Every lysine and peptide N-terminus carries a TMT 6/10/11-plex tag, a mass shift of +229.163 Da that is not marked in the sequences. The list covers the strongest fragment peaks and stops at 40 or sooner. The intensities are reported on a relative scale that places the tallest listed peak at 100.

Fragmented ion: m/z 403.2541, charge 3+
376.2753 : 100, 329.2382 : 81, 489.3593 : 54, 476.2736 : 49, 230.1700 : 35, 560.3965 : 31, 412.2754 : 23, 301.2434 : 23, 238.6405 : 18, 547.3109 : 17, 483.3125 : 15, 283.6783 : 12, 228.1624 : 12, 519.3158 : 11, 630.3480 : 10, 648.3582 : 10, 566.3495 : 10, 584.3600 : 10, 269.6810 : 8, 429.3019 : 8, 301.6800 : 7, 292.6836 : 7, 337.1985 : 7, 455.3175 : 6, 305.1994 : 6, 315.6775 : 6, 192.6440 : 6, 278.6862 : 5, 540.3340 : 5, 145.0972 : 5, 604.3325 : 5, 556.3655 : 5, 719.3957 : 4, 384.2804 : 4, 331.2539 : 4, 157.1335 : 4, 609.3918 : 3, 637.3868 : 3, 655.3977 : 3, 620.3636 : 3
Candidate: VM[Oxidation]ATALK [99%]
Modified residues: oxidation on M2
Mass error: -0.6 ppm
Share of listed intensity explained: 75%
Bonds covered: 6 of 6
Protein: ATP synthase subunit O, mitochondrial (ATPsynO, Q24439)
Location: 83-89
Protein's organism: Drosophila melanogaster
Precursor neutral mass: 1206.740 Da
Residues whose order the peaks leave open: none
Peak labels: 230.17 (cleaved tag) | 301.24 (a1+) | 329.24 (b1+) | 376.28 (y1+) | 412.28 (b2-CH4SO+) | 476.27 (b2+) | 483.31 (b3-CH4SO+) | 489.36 (y2+) | 519.32 (a3+) | 547.31 (b3+) | 560.40 (y3+) | 584.36 (b4-CH4SO+) | 620.36 (a4+) | 630.35 (b4-H2O+) | 648.36 (b4+) | 655.40 (b5-CH4SO+) | 719.40 (b5+)

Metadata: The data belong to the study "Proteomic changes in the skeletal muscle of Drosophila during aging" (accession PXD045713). Source organism: Drosophila melanogaster. The digest was prepared with trypsin. Setup: Orbitrap Fusion, HCD.